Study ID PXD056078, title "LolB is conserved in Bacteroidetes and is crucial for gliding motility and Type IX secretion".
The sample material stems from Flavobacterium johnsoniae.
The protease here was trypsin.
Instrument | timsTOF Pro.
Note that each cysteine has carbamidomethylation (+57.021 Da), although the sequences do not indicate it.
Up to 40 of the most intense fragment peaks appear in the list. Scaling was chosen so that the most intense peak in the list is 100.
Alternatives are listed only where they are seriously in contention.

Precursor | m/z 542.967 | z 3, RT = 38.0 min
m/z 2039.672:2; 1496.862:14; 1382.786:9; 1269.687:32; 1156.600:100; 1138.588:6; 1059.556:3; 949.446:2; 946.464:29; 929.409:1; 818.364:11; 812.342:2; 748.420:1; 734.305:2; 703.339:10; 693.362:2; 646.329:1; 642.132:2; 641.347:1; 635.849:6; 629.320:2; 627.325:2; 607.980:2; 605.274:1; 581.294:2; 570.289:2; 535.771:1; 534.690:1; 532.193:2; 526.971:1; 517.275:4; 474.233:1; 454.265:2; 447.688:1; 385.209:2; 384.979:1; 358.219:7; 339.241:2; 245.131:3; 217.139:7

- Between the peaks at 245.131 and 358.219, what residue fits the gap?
  The spacing comes out at 113.088. That corresponds to leucine or isoleucine (L/I), residue mass 113.084.

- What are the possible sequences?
  MLIIPIKDGENIDR
Probability: 99%

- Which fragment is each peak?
  y4 517.275, y6 703.339, y7 818.364, y8 946.464, y9 1059.556, y10 1156.600, y11 1269.687, y12 1382.786, y13(2+) 748.420, b2 245.131, b3 358.219, y10-18 1138.588, y10-17(2+) 570.289, b8-17(2+) 454.265, a2 217.139, PIK internal 339.241

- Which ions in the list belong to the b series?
  b2 and b3.

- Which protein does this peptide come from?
  Small ribosomal subunit protein bS21 (rpsU, A5FIL0), residues 1 to 14.

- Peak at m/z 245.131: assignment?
  The ion b2 gives the peak at m/z 245.131; it corresponds to the first 2 residues (ML), charge 1+.

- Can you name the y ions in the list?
  y4, y6, y7, y8, y9, y10, y11, y12 and y13.